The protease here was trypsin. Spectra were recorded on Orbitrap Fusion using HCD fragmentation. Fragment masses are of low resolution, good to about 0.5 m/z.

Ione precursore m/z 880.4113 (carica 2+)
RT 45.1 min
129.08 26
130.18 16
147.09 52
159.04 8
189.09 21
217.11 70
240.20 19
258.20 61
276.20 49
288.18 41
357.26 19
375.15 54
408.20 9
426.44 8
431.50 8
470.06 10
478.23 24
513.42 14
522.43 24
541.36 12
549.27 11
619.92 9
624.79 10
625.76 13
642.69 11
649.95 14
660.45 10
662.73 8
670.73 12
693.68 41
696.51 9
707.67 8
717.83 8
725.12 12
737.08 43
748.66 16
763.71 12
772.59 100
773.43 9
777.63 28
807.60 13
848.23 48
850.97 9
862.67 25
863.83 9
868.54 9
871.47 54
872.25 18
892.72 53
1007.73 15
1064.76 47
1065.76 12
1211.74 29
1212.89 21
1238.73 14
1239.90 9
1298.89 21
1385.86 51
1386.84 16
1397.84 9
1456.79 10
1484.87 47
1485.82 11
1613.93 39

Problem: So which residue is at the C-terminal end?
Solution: Lysine (K)

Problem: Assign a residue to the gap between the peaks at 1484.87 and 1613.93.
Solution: Here the gap is 129.06, a match for glutamate (E) with its residue mass of 129.04.

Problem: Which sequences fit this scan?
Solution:
#1 SEASSSFGDDRVFVEK | 99%

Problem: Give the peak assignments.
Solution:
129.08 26 unknown
130.18 16 unknown
147.09 52 y1+
159.04 8 unknown
189.09 21 a2+
217.11 70 b2+
240.20 19 unknown
258.20 61 unknown
276.20 49 y2+
288.18 41 b3+
357.26 19 b4-H2O+
375.15 54 b4+ or y3+
408.20 9 unknown
426.44 8 unknown
431.50 8 unknown
470.06 10 unknown
478.23 24 unknown
513.42 14 unknown
522.43 24 y4+
541.36 12 unknown
549.27 11 b6+
619.92 9 b12++
624.79 10 unknown
625.76 13 unknown
642.69 11 unknown
649.95 14 y11++
660.45 10 unknown
662.73 8 unknown
670.73 12 unknown
693.68 41 y12++ or b13++
696.51 9 b7+
707.67 8 unknown
717.83 8 unknown
725.12 12 unknown
737.08 43 y13++
748.66 16 unknown
763.71 12 y14-H2O++
772.59 100 y14++
773.43 9 unknown
777.63 28 y6+
807.60 13 b15++
848.23 48 unknown
850.97 9 unknown
862.67 25 unknown
863.83 9 unknown
868.54 9 b9+
871.47 54 parent-H2O++
872.25 18 unknown
892.72 53 y7+
1007.73 15 y8+
1064.76 47 y9+
1065.76 12 y9+ isotope
1211.74 29 y10+
1212.89 21 y10+ isotope
1238.73 14 b12+
1239.90 9 b12+ isotope
1298.89 21 y11+
1385.86 51 y12+
1386.84 16 y12+ isotope
1397.84 9 unknown
1456.79 10 a14+
1484.87 47 b14+
1485.82 11 b14+ isotope
1613.93 39 b15+

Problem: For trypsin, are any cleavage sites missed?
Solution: 1, after R11.